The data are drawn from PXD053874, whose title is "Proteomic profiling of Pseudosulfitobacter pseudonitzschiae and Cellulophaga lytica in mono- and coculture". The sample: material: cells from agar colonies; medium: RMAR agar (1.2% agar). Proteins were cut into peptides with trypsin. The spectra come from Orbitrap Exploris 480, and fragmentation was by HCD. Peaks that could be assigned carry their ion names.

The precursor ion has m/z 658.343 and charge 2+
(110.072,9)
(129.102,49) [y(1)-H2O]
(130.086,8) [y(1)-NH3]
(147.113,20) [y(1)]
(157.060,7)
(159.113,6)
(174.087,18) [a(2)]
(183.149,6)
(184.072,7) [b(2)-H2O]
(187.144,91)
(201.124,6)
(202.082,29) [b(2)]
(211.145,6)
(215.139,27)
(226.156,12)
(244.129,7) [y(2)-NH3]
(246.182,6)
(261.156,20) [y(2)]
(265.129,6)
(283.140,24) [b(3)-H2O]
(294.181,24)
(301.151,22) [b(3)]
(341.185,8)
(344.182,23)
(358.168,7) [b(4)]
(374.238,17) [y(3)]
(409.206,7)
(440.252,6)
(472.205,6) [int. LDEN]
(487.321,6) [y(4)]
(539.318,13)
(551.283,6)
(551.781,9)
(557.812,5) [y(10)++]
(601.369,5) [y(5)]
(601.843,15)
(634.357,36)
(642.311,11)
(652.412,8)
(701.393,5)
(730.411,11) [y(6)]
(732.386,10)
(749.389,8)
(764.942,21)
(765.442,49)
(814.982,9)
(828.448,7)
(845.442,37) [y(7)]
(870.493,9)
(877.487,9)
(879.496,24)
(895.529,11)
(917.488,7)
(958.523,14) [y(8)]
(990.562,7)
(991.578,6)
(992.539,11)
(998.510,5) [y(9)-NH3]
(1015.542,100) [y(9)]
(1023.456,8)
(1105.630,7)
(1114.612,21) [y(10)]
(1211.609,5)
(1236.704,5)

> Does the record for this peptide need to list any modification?
No modifications to list.

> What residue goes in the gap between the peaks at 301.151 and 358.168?
Gap: 57.017 | Match: glycine (G) | Residue mass: 57.021

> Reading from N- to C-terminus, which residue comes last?
Lysine, i.e. K.

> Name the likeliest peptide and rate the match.
NSVGLDENIINK
ID confidence: 90%

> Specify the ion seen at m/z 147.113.
Ion y(1) is the peak at m/z 147.113: the last residue (K), charge 1+.

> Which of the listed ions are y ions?
y1, y2, y3, y4, y5, y6, y7, y8, y9 and y10.